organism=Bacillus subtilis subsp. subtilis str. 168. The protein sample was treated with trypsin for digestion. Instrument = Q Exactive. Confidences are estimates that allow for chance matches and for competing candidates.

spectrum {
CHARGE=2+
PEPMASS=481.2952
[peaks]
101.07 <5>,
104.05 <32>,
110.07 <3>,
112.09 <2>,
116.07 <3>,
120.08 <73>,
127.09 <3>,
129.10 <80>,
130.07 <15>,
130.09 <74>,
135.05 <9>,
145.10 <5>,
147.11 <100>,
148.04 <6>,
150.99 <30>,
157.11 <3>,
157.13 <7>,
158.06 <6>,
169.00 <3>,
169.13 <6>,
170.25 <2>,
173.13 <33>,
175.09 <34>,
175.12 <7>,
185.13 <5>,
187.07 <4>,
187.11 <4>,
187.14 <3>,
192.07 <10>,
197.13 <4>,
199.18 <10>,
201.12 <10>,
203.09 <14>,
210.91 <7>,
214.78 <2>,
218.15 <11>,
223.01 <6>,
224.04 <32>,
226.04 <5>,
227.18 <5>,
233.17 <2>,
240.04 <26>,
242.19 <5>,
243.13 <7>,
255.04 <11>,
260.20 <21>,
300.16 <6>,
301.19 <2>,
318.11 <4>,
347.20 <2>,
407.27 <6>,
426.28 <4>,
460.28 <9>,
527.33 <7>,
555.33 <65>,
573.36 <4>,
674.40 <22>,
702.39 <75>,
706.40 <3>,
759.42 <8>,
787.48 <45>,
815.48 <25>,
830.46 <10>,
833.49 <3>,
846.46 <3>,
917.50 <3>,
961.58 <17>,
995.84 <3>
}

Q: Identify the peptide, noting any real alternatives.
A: RVLGEFLK
Confidence: 0.99
Other candidates: nothing close

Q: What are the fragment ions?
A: 112.09 R-NH3 immonium, 120.08 F immonium, 129.10 y_1-H2O, 130.09 y_1-NH3, 147.11 y_1, 187.07 int GE, 242.19 y_2-H2O, 260.20 y_2, 300.16 int LGE, 407.27 y_3, 426.28 b_4, 555.33 b_5, 674.40 a_6, 702.39 b_6, 787.48 a_7, 815.48 b_7, 961.58 p